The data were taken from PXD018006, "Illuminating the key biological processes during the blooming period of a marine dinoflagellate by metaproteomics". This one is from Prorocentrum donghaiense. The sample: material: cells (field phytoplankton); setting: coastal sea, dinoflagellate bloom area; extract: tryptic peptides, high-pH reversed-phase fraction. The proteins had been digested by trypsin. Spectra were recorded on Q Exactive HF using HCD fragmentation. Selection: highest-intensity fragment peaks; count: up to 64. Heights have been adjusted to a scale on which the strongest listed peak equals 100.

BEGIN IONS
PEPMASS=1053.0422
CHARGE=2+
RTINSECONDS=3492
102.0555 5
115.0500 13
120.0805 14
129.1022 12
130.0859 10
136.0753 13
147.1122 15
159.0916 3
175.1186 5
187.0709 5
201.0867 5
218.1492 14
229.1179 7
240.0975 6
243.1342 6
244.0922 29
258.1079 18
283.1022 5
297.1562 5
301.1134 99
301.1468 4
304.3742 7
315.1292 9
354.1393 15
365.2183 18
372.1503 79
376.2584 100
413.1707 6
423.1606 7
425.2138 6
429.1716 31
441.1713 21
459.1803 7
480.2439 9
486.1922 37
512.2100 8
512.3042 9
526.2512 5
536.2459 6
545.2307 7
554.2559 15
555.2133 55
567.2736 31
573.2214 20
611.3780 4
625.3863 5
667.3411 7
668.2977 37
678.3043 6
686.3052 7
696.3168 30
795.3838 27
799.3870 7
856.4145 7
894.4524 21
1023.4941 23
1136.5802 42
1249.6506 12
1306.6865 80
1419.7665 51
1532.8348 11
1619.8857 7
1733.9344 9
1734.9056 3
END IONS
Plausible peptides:
* [Carbamyl]-AAGAGGSIIDILEVVESDFAK - favoured, 70%
Precursor neutral mass: 2104.070 Da
Identified fragments: 102.0555 -> immonium E; 115.0500 -> b1; 120.0805 -> immonium F; 129.1022 -> y1-H2O; 130.0859 -> y1-NH3; 147.1122 -> y1; 218.1492 -> y2; 365.2183 -> y3; 480.2439 -> y4; 567.2736 -> y5; 678.3043 -> y6-H2O; 696.3168 -> y6; 795.3838 -> y7; 856.4145 -> b10; 894.4524 -> y8; 1023.4941 -> y9; 1136.5802 -> y10; 1249.6506 -> y11; 1734.9056 -> y16